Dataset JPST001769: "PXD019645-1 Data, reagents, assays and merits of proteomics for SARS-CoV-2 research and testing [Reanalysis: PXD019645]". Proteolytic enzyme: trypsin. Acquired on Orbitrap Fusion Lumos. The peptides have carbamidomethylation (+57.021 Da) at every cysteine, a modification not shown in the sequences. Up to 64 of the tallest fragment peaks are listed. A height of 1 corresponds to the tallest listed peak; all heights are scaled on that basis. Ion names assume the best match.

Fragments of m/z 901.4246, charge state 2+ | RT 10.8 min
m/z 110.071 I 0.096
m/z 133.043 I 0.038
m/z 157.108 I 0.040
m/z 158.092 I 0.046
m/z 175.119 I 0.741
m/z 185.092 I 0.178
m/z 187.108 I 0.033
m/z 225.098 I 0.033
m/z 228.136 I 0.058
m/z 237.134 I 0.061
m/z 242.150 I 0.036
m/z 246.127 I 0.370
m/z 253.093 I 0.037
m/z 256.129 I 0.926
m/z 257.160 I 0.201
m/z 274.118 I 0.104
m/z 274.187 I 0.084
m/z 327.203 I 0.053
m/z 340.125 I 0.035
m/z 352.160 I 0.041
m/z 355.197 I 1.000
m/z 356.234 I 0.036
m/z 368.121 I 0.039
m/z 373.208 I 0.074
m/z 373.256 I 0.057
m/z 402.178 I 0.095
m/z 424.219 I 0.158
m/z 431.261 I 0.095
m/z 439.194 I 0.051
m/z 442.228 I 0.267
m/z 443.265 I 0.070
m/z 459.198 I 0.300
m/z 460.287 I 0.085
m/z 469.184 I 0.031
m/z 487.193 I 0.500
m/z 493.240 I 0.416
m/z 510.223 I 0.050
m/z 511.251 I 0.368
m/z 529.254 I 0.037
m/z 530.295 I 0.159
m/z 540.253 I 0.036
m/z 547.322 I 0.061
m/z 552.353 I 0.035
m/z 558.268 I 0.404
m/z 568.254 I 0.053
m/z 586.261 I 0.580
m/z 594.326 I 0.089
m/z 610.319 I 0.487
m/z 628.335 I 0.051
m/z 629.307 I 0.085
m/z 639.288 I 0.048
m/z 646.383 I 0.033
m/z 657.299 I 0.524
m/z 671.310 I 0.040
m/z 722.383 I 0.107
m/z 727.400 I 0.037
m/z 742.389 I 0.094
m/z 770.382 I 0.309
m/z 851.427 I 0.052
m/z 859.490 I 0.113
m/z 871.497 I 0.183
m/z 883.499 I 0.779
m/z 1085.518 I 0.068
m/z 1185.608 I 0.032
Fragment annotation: a1 = 133.04, a2 = 246.13, b2 = 274.12, b3 = 402.18, y4 = 431.26, y5 = 594.33, y7 = 722.38, y8 = 851.43, y10 = 1085.52
Best match: CIQSEVSFEGAYGNLK (confidence 90%)
Modified residues: only the fixed ones | Theoretical neutral mass: 1800.8352 Da | Bond coverage: 7 of 15 | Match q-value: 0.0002